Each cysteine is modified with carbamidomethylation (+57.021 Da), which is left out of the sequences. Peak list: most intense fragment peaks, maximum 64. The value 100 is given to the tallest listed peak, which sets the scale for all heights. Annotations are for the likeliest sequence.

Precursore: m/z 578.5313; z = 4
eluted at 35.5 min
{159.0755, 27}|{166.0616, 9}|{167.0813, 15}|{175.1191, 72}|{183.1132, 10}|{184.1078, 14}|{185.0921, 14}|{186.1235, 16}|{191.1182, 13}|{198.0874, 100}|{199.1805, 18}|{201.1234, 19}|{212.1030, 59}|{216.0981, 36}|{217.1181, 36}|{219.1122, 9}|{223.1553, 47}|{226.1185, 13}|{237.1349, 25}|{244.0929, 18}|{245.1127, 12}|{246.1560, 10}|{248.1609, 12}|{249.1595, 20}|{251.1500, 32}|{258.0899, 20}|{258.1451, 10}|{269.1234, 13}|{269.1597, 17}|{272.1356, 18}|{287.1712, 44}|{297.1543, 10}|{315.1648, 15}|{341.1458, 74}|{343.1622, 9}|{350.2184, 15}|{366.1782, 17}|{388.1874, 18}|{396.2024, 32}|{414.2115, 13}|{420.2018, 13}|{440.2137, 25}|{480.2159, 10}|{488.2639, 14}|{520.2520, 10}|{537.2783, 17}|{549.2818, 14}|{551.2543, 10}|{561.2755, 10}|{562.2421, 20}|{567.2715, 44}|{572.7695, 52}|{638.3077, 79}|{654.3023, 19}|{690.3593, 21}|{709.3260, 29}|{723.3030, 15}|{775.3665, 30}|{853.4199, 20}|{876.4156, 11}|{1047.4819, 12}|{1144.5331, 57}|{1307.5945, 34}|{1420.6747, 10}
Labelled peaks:
m/z 198.0874: b3-H2O
m/z 638.3077: y5
m/z 341.1458: internal-PNE
m/z 175.1191: y1
m/z 212.1030: internal-PN
m/z 1144.5331: y10
m/z 572.7695: y10²⁺
m/z 223.1553: internal-HI-CO
m/z 287.1712: a4
m/z 567.2715: y4
m/z 216.0981: b3
m/z 1307.5945: y11
m/z 251.1500: internal-HI
m/z 775.3665: y6
m/z 159.0755: b2
m/z 440.2137: internal-VPNE
m/z 237.1349: internal-VH
m/z 690.3593: internal-PNEVHI
m/z 654.3023: y11²⁺
m/z 388.1874: y6²⁺
m/z 244.0929: internal-NE
m/z 272.1356: y2-NH3
m/z 366.1782: internal-EVH
m/z 315.1648: b4
m/z 350.2184: internal-VHI
m/z 184.1078: internal-PN-CO
m/z 269.1234: internal-PGN
m/z 420.2018: y3
m/z 414.2115: internal-HIY
m/z 191.1182: internal-AF-CO
m/z 1047.4819: y9
m/z 876.4156: y7
m/z 297.1543: b4-H2O
m/z 1420.6747: y12
m/z 219.1122: internal-AF
m/z 343.1622: internal-NEV
Candidates, best first:
1) ASGVPNEVHIYPGNTHAFMNR, probability 99%
Modifications: none | Error: -0.1 ppm | Explained intensity: 71% | Precursor neutral mass: 2310.096 Da | Residues whose order the peaks leave open: A1-S2, P5-H9, G13-N14, M19-N20

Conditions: The digesting enzyme was trypsin. Note that fragmentation was by HCD.